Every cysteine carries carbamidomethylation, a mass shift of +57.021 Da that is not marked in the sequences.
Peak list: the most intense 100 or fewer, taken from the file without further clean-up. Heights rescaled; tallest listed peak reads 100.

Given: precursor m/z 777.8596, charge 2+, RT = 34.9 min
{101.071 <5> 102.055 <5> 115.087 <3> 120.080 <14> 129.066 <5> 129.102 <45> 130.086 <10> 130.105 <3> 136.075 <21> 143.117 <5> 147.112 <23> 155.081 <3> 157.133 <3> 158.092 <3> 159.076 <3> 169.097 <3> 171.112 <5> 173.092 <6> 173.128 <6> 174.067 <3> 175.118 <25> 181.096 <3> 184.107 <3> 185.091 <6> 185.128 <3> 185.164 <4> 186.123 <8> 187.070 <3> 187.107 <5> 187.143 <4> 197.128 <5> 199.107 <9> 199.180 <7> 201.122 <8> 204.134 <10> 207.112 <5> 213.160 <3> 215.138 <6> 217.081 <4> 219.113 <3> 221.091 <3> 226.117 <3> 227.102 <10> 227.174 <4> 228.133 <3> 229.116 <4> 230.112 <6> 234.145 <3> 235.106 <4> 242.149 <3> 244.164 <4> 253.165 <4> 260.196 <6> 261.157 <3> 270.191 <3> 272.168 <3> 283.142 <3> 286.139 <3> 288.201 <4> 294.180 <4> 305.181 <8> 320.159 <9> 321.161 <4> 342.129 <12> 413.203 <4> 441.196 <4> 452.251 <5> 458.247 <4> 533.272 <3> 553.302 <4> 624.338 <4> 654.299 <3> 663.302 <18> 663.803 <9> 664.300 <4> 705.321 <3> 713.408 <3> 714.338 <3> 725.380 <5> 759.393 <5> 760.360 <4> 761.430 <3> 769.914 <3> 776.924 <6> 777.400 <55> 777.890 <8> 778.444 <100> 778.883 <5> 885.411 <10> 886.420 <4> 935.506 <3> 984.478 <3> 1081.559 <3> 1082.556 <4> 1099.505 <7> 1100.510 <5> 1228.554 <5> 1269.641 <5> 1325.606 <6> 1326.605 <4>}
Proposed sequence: GATPEDVCTATFTGK 0.99
Formula: C65H103N17O25S
Bond coverage: 13 of 14
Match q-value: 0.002
Neutral mass: 1553.705 Da
Order not fixed by the main ion series: G1-A2
Annotation: 101.071 -> a_2; 102.055 -> Imm-E; 120.080 -> Imm-F; 129.066 -> b_2; 129.102 -> y_1-H2O; 130.086 -> y_1-NH3; 130.105 -> y_1-H2O iso1; 147.112 -> y_1; 186.123 -> y_2-H2O; 187.107 -> y_2-NH3; 204.134 -> y_2; 230.112 -> b_3; 305.181 -> y_3; 320.159 -> internal ATF; 342.129 -> internal PED; 441.196 -> internal PEDV; 452.251 -> y_4; 553.302 -> y_5; 624.338 -> y_6; 654.299 -> y_12-H2O^2; 663.302 -> y_12^2; 663.803 -> y_12^2 iso1; 664.300 -> y_12^2 iso2; 705.321 -> y_13-NH3^2; 725.380 -> y_7; 885.411 -> y_8; 886.420 -> y_8 iso1; 984.478 -> y_9; 1099.505 -> y_10; 1100.510 -> y_10 iso1; 1228.554 -> y_11; 1325.606 -> y_12; 1326.605 -> y_12 iso1

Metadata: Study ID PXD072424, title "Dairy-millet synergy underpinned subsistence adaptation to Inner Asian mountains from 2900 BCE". Sample conditions: organism: Homo sapiens; material: dental calculus; extract: EDTA demineralization, FASP tryptic digest. Proteolysis was carried out with trypsin. Measurements were performed with Q Exactive HF as the instrument.